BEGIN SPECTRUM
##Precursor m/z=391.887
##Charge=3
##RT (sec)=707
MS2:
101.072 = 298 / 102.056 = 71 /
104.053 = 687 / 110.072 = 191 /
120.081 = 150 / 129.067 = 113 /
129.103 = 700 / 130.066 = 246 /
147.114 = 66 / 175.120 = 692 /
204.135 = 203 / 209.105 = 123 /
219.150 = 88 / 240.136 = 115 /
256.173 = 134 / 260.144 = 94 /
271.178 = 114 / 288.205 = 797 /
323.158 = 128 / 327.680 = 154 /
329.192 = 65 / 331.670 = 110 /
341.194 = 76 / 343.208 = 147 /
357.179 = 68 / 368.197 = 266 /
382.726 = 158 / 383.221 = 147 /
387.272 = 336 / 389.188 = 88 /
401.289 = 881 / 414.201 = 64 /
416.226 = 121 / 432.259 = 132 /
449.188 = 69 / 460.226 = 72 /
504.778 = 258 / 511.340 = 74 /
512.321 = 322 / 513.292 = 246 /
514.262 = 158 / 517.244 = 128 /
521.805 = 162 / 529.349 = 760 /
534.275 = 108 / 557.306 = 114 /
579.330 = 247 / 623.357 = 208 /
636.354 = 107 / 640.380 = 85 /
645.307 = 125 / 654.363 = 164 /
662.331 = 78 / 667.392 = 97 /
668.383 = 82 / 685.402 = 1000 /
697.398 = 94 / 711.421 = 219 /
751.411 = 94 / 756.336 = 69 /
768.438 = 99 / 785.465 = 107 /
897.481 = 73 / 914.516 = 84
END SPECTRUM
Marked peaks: 175.120 (y1); 288.205 (y2); 401.289 (y3); 529.349 (y4); 785.465 (y7); 914.516 (y8); 521.805 (y9++); 260.144 (b2); 389.188 (b3); 460.226 (b4); 517.244 (b5); 645.307 (b6); 323.158 (b6++); 271.178 (y2-NH3); 511.340 (y4-H2O); 512.321 (y4-NH3); 640.380 (y5-NH3); 697.398 (y6-NH3); 768.438 (y7-NH3); 897.481 (y8-NH3); 513.292 (y9-NH3++); 756.336 (b7-NH3); 129.067 (internal-AG); 101.072 (imm(Q)); 102.056 (imm(E)); 104.053 (imm(M))
Ranking:
1. MKEAGQQILR 0.99
Monoisotopic mass: 1172.6336 Da | Intensity explained: 48% | Observed mass: 1172.639 Da

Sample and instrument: The biological source of the sample is Desulfofundulus sp. TPOSR. Sample conditions: strain: TPOSR (DSM 110707); genome: GCF_011393055.1; material: cells; time: mid-exponential phase. Digest: trypsin. The instrument in this experiment was Orbitrap Exploris 480; ions were fragmented by HCD.